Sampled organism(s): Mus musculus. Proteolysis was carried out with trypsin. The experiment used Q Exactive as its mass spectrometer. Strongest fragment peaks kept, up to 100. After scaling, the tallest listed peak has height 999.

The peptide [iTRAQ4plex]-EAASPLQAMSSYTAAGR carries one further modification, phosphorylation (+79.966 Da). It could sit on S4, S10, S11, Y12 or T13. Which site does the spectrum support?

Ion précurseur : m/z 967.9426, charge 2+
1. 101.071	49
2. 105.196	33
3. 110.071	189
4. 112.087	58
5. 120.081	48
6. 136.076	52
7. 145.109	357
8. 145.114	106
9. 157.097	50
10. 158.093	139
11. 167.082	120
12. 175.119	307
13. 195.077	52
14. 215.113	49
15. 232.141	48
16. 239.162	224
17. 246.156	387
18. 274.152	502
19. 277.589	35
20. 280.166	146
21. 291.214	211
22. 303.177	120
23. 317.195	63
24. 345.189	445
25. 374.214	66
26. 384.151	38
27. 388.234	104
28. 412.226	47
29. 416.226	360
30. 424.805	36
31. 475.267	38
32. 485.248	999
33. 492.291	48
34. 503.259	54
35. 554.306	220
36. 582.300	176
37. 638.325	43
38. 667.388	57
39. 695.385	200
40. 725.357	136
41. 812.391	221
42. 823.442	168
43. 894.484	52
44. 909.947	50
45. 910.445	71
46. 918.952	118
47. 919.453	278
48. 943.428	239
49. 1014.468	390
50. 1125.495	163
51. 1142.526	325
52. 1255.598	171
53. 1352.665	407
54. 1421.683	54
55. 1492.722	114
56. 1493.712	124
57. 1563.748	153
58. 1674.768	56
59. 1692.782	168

[iTRAQ4plex]-EAAS[Phospho]PLQAMSSYTAAGR, with S4 as the site. Supporting ion data: y10 at 1014.468, y11 at 1142.526 and y13 at 1352.665. Fit: S4, not S10. Modification at S4 explains y10 at 1014.468, y11 at 1142.526 and y13 at 1352.665; modification at S11 does not. y10 at 1014.468, y11 at 1142.526 and y13 at 1352.665 can be matched with the modification on S4, but not with it on Y12.

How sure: 99%
Ion assignments: 101.07 [immonium Q], 112.09 [immonium R-NH3], 136.08 [immonium Y], 145.11 [intact tag], 158.09 [y1-NH3], 175.12 [y1], 215.11 [y2-NH3], 232.14 [y2], 246.16 [a1], 274.15 [b1], 303.18 [y3], 317.20 [a2], 345.19 [b2], 374.21 [y4], 388.23 [a3], 416.23 [b3], 475.27 [y5], 485.25 [b4-H3PO4], 582.30 [b5-H3PO4], 638.33 [y6], 695.39 [b6-H3PO4], 725.36 [y7], 812.39 [y8], 823.44 [b7-H3PO4], 894.48 [b8-H3PO4], 918.95 [parent-H3PO4++], 943.43 [y9], 1014.47 [y10], 1125.50 [y11-NH3], 1142.53 [y11], 1352.67 [y13], 1421.68 [y14-H3PO4], 1492.72 [y15-H3PO4], 1563.75 [y16-H3PO4]